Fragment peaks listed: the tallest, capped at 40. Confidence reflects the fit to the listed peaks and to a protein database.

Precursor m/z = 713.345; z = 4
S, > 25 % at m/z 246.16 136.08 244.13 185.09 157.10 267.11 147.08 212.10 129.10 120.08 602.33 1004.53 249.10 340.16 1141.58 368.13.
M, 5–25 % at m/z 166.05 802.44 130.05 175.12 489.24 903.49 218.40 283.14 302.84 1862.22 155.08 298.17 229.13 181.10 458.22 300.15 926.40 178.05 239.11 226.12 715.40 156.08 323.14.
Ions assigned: 175.12: y1 +R | 246.16: y2 +A | 181.10: y3²⁺ +D | 489.24: y4 +Q | 602.33: y5 +L | 715.40: y6 +L | 802.44: y7 +S | 903.49: y8 +T | 1004.53: y9 +T | 1141.58: y10 +H | 185.09: b2 +SP | 298.17: b3 +I | 229.13: y2-NH3 | 157.10: a2 | 212.10: internal PN | 239.11: internal HT | 249.10: internal EH-H2O | 267.11: internal EH | 340.16: internal PNQ | 136.08: imm. Y
Possible peptides:
1. SPIPNQTGDGAYLEHEHTTSLLQDAR (90%)
Theoretical neutral mass: 2849.3580 Da
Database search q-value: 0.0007
Measured neutral mass: 2849.351 Da

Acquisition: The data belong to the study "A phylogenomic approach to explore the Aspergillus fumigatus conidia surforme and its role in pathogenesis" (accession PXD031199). Conditions of this sample: material: conidial surface peptides (trypsin shaving); medium: potato dextrose agar. The proteins had been digested by trypsin. Instrument of acquisition: Q Exactive HF.